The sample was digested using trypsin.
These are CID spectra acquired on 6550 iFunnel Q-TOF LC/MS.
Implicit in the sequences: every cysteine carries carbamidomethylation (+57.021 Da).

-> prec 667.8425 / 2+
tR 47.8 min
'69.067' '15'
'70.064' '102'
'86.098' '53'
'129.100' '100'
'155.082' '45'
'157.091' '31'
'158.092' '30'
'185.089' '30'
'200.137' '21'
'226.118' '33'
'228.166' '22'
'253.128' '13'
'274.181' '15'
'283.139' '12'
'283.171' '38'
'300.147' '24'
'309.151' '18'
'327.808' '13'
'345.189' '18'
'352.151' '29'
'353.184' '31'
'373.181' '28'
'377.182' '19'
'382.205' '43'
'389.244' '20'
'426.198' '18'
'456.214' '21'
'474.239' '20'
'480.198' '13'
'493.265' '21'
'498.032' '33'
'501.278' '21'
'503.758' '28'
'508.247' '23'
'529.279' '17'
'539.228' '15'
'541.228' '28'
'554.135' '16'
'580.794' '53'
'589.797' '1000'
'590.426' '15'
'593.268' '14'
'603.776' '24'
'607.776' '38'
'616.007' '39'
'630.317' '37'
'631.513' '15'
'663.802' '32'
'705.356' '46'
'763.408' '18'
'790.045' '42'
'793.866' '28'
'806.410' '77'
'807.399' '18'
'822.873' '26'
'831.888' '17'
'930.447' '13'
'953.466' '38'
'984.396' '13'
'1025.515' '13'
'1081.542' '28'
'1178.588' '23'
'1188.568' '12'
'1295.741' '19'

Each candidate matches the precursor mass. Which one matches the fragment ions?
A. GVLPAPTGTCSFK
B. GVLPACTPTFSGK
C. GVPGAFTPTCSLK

C (GVPGAFTPTCSLK).

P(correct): 0.99
Ion assignments: {"P immonium": 70.06, "L/I immonium": 86.10, "a2": 129.10, "int. PG": 155.08, "int. PGA": 226.12, "y6++": 353.18, "int. GAFT": 377.18, "b5": 382.21, "a6": 501.28, "y9-H2O++": 503.76, "b6": 529.28, "y11-H2O++": 580.79, "y11++": 589.80, "b7": 630.32, "y6": 705.36, "y7": 806.41, "y8": 953.47, "y10": 1081.54, "y11": 1178.59, "b12": 1188.57}